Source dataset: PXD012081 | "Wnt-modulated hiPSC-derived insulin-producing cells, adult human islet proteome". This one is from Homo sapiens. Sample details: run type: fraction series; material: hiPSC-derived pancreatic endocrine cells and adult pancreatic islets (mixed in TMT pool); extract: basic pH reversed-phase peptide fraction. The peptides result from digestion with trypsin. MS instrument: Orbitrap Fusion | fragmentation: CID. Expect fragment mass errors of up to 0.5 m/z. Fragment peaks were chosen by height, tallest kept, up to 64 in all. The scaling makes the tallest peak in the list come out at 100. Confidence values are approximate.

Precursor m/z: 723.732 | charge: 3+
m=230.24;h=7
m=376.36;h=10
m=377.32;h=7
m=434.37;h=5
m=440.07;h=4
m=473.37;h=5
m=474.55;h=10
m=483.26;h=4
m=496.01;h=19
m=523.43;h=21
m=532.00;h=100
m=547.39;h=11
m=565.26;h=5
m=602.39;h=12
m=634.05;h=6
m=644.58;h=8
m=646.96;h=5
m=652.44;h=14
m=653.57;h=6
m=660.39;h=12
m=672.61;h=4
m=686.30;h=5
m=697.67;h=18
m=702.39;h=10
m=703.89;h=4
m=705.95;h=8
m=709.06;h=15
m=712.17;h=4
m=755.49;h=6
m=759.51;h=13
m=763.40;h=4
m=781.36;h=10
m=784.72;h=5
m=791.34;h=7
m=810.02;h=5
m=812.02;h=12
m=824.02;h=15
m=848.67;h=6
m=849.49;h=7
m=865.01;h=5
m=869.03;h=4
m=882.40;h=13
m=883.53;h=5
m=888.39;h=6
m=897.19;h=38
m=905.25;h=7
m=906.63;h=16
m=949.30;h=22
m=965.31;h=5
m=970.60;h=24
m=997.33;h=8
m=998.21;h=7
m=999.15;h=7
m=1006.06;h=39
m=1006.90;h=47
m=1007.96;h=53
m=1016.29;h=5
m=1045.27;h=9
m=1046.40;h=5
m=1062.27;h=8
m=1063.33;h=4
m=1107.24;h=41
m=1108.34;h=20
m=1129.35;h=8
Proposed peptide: (+229.16)-FGIIMRDPQTEEFK(+229.16) (confident, 99%)
Modified residues: a TMT 6/10/11-plex tag on the N-terminus and a TMT 6/10/11-plex tag on K14
Chemical formula: C93[13C]8H159N21[15N]2O27S
Calculated monoisotopic mass: 2168.1706 Da
Cleavages seen: 11 of 13
Protein's organism: Homo sapiens
Observed mass: 2168.174 Da
Order not fixed by the main ion series: M5-R6, P8-Q9
Assigned peaks:
m=230.24;h=7 (?)
m=376.36;h=10 (y1)
m=377.32;h=7 (?)
m=434.37;h=5 (b2)
m=440.07;h=4 (?)
m=473.37;h=5 (?)
m=474.55;h=10 (b6^2+)
m=483.26;h=4 (?)
m=496.01;h=19 (?)
m=523.43;h=21 (y2)
m=532.00;h=100 (b7^2+)
m=547.39;h=11 (b3)
m=565.26;h=5 (?)
m=602.39;h=12 (?)
m=634.05;h=6 (?)
m=644.58;h=8 (b9^2+)
m=646.96;h=5 (?)
m=652.44;h=14 (y3)
m=653.57;h=6 (y3 isotope)
m=660.39;h=12 (b4)
m=672.61;h=4 (?)
m=686.30;h=5 (?)
m=697.67;h=18 (?)
m=702.39;h=10 (?)
m=703.89;h=4 (?)
m=705.95;h=8 (?)
m=709.06;h=15 (?)
m=712.17;h=4 (?)
m=755.49;h=6 (y10^2+)
m=759.51;h=13 (b11^2+)
m=763.40;h=4 (?)
m=781.36;h=10 (y4)
m=784.72;h=5 (?)
m=791.34;h=7 (?)
m=810.02;h=5 (?)
m=812.02;h=12 (y11^2+)
m=824.02;h=15 (b12^2+)
m=848.67;h=6 (?)
m=849.49;h=7 (?)
m=865.01;h=5 (?)
m=869.03;h=4 (?)
m=882.40;h=13 (y5)
m=883.53;h=5 (y5 isotope)
m=888.39;h=6 (?)
m=897.19;h=38 (y13^2+)
m=905.25;h=7 (?)
m=906.63;h=16 (?)
m=949.30;h=22 (?)
m=965.31;h=5 (?)
m=970.60;h=24 (?)
m=997.33;h=8 (?)
m=998.21;h=7 (?)
m=999.15;h=7 (?)
m=1006.06;h=39 (?)
m=1006.90;h=47 (?)
m=1007.96;h=53 (?)
m=1016.29;h=5 (?)
m=1045.27;h=9 (?)
m=1046.40;h=5 (?)
m=1062.27;h=8 (?)
m=1063.33;h=4 (?)
m=1107.24;h=41 (?)
m=1108.34;h=20 (?)
m=1129.35;h=8 (?)